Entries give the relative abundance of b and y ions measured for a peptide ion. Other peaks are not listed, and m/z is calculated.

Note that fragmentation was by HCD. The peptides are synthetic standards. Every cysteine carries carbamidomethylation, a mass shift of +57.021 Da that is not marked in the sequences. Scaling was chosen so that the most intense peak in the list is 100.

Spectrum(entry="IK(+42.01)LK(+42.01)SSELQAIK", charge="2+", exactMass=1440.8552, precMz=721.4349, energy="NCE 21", productMz=[1295.7570,1182.6729,1158.6729,1111.6357,1045.5887,983.5771,875.4833,870.4931,788.4512,741.4505,701.4192,664.8928,654.4185,648.3821,591.8401,579.8401,572.3766,567.3865,556.3215,492.2922,459.2926,397.2809,331.2340,284.1969,260.1969,147.1128], relInt=[11,9,100,7,46,6,54,4,18,2,5,42,8,8,16,13,7,32,3,1,9,33,12,96,8,14], label=["b_11","b_10","y_10","b_9","y_9","b_8","y_8","b_7","y_7","b_6","y_6","y_11²⁺","b_5","b_11²⁺","b_10²⁺","y_10²⁺","y_5","b_4","b_9²⁺","b_8²⁺","y_4","b_3","y_3","b_2","y_2","y_1"])

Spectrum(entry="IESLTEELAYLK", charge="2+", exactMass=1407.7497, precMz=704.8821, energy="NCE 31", productMz=[1295.6730,1166.6304,1079.5983,966.5142,865.4666,802.3829,736.4240,673.3403,648.3401,607.3813,540.3028,494.2973,423.2602,330.1660,260.1969,243.1339,147.1128], relInt=[18,100,19,70,34,4,19,5,3,15,2,24,25,45,20,87,26], label=["y_11","y_10","y_9","y_8","y_7","b_7","y_6","b_6","y_11²⁺","y_5","y_9²⁺","y_4","y_3","b_3","y_2","b_2","y_1"])

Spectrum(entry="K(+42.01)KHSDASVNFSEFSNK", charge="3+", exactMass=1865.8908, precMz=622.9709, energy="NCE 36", productMz=[1009.5062,972.4421,895.4632,858.3992,796.3948,711.3308,709.3628,638.3256,624.2988,505.2567,495.2562,448.2352,398.7010,355.1850,348.1878,319.6665,299.2078,261.1557,147.1128], relInt=[25,59,13,52,64,100,24,12,47,7,72,14,42,11,54,31,10,39,49], label=["b_9","y_8","b_8","y_7","b_7","y_6","b_6","b_5","y_5","b_9²⁺","y_4","b_8²⁺","b_7²⁺","b_6²⁺","y_3","b_5²⁺","b_2","y_2","y_1"])

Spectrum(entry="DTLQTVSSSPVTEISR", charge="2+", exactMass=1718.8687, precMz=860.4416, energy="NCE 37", productMz=[1390.7173,1262.6587,1161.6110,1062.5426,975.5106,888.4785,801.4465,704.3937,658.3406,605.3253,559.2722,504.2776,458.2245,375.2350,330.1660,262.1510,217.0819,175.1190], relInt=[7,42,37,100,32,21,33,1,1,8,5,5,5,12,7,8,19,11], label=["y_13","y_12","y_11","y_10","y_9","y_8","y_7","y_6","b_6","y_5","b_5","y_4","b_4","y_3","b_3","y_2","b_2","y_1"])

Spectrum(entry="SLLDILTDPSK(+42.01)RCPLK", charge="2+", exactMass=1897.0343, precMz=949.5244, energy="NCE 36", productMz=[1584.8414,1469.8145,1356.7303,1243.6464,1142.5986,1027.5717,930.5189,792.9243,735.4109,678.8688,673.3814,655.4025,622.3268,542.3184,517.2803,514.2895,429.2344,357.2496,314.2074,201.1234,147.1128], relInt=[3,4,12,17,7,100,3,1,1,4,3,1,1,6,1,12,33,2,9,37,4], label=["y_13","y_12","y_11","y_10","y_9","y_8","y_7","y_13²⁺","y_12²⁺","y_11²⁺","y_5","b_6","y_10²⁺","b_5","y_4","y_8²⁺","b_4","y_3","b_3","b_2","y_1"])

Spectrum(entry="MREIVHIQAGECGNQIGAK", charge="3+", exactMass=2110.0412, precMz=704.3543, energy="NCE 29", productMz=[1232.5688,1104.5103,1033.4731,918.9458,879.4869,862.4038,847.4091,798.3745,766.4028,741.8596,712.8423,687.3784,632.8270,629.3439,616.7880,568.3057,539.7949,504.2764,440.2471,388.2554,383.7051,275.1714,147.1128], relInt=[24,68,55,8,27,42,29,12,59,11,9,9,29,42,8,11,41,100,52,6,100,29,6], label=["y_12","y_11","y_10","b_16²⁺","b_7","b_15²⁺","y_8","b_14²⁺","b_6","y_14²⁺","b_12²⁺","y_7","b_11²⁺","b_5","y_12²⁺","b_10²⁺","b_9²⁺","b_8²⁺","b_7²⁺","y_4","b_6²⁺","y_3","y_1"])